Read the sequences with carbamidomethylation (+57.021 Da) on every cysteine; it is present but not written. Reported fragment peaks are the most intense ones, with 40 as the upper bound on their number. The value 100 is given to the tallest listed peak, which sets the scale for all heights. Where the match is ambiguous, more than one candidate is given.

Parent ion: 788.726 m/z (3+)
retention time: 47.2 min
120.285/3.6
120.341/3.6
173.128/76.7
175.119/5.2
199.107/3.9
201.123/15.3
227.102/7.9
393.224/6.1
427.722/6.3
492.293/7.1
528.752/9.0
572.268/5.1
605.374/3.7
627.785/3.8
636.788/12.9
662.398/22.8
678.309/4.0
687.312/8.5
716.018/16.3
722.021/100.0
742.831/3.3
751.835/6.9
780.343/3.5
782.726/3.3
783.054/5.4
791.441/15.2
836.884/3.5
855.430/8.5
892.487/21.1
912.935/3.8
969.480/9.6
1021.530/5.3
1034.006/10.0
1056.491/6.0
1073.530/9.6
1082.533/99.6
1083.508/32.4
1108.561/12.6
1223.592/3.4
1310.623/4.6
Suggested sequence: SLPELDRDKSDSETEGLVFAR [secure, 99%]
Modifications: none
Elemental formula: C100H162N28O38
Calculated monoisotopic mass: 2363.1605 Da
Bond coverage: 16 of 20
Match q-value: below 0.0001
Protein: Erythrocyte membrane protein band 4.1 like 1 (Epb41l1, E9PV14)
Location: 1316-1336
Taxon: Mus musculus
Neutral mass: 2363.156 Da
Peaks accounted for:
120.285/3.6 <none>
120.341/3.6 <none>
173.128/76.7 <a2>
175.119/5.2 <y1>
199.107/3.9 <internal PE-CO>
201.123/15.3 <b2>
227.102/7.9 <internal PE>
393.224/6.1 <y3>
427.722/6.3 <none>
492.293/7.1 <y4>
528.752/9.0 <none>
572.268/5.1 <none>
605.374/3.7 <y5>
627.785/3.8 <none>
636.788/12.9 <none>
662.398/22.8 <y6>
678.309/4.0 <none>
687.312/8.5 <none>
716.018/16.3 <none>
722.021/100.0 <y19+++>
742.831/3.3 <none>
751.835/6.9 <none>
780.343/3.5 <none>
782.726/3.3 <prec-H2O+++>
783.054/5.4 <prec-NH3+++>
791.441/15.2 <y7>
836.884/3.5 <none>
855.430/8.5 <y15++>
892.487/21.1 <y8>
912.935/3.8 <y16++>
969.480/9.6 <y17++>
1021.530/5.3 <y9>
1034.006/10.0 <y18++>
1056.491/6.0 <none>
1073.530/9.6 <y19-H2O++>
1082.533/99.6 <y19++>
1083.508/32.4 <none>
1108.561/12.6 <y10>
1223.592/3.4 <y11>
1310.623/4.6 <y12>

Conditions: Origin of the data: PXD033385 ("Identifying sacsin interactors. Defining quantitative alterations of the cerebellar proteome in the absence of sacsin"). Organisms in this study: Homo sapiens and Mus musculus. Recorded for this sample: strain: C57BL/6; material: cerebellum; genotype: wild type; extract: whole tissue lysate (8 M urea); method: Orbitrap Exploris 480. Enzyme used for proteolysis: trypsin. The fragmentation method was HCD.